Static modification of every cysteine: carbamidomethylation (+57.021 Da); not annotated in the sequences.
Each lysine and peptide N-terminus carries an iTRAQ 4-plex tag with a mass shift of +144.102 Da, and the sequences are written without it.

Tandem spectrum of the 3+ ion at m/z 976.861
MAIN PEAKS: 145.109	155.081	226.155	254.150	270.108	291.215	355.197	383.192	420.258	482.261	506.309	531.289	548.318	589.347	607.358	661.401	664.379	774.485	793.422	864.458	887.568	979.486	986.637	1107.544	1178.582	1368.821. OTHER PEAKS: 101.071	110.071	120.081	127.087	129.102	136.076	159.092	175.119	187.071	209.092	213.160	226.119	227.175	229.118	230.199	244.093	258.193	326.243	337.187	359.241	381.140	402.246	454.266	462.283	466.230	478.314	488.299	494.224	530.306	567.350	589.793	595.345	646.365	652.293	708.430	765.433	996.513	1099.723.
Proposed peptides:
1. ITFTGEADQAPGVEPGDIVLLLQEK (99%)
Mods: only the fixed ones; Calculated mass: 2927.5735 Da; Intensity explained: 83%; Protein: DnaJ homolog subfamily A member 2 (Dnaja2, Q9QYJ0); Protein's organism: Mus musculus; Observed mass: 2927.561 Da; Residues whose order the peaks leave open: P11-E14, P15-D17
Ion assignments:
101.07: immonium Q
120.08: immonium F
127.09: int PG-CO
145.11: tag ion
155.08: int PG
187.07: int GE
213.16: int IV
226.12: int APG
227.18: int LL
229.12: int VE
230.20: a1+
244.09: int DQ
254.15: int PGV
258.19: b1+
270.11: int PGD
291.22: y1+
326.24: int IVL
359.24: b2+
383.19: int PGVE
402.25: y2-H2O+
420.26: y2+
478.31: a3+
482.26: int PGDIV
488.30: b3-H2O+
506.31: b3+
530.31: y3-H2O+
531.29: y3-NH3+
548.32: y3+
589.35: b4-H2O+
595.35: int PGDIVL
607.36: b4+
646.37: b5-H2O+
661.40: y4+
664.38: b5+
774.49: y5+
793.42: b6+
864.46: b7+
887.57: y6+
979.49: b8+
986.64: y7+
1099.72: y8+
1107.54: b9+
1178.58: b10+
1368.82: y11+

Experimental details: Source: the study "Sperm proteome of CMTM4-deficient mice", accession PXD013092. Species: Mus musculus. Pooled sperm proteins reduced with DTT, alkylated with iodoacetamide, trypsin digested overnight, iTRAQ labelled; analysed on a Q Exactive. Sample conditions: material: sperm; itraq mix: Cmtm4 knockout and wild type. Enzyme used for proteolysis: trypsin. Acquisition was done on Q Exactive.